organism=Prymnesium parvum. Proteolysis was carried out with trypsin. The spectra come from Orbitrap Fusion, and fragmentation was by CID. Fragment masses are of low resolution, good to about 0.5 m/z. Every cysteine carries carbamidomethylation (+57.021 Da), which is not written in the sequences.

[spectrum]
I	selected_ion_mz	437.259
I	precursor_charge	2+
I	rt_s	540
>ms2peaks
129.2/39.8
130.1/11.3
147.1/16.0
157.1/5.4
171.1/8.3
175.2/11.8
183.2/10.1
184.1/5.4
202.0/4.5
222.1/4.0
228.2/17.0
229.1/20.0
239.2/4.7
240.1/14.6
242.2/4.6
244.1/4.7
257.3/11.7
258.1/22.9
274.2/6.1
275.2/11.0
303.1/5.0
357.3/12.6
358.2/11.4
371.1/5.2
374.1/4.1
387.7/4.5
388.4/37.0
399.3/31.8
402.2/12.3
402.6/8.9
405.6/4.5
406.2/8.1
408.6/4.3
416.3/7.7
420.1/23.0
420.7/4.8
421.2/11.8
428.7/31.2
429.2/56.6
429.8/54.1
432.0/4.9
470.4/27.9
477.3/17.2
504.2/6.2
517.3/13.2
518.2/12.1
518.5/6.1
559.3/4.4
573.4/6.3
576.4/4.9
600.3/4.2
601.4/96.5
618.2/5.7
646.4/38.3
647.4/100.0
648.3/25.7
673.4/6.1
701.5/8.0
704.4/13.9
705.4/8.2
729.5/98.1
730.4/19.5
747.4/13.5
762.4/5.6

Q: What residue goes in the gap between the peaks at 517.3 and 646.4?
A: Gap 129.1: glutamate (E), residue mass 129.0.

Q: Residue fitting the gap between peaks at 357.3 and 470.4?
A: The difference is 113.1, which corresponds to leucine or isoleucine (L/I), residue mass 113.1.

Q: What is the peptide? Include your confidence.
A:
1) GAVELTKR	0.90

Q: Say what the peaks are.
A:
129.2 b2
157.1 y1-H2O
175.2 y1
228.2 b3
357.3 b4
428.7 precursor-H2O^2
470.4 b5
517.3 y4
646.4 y5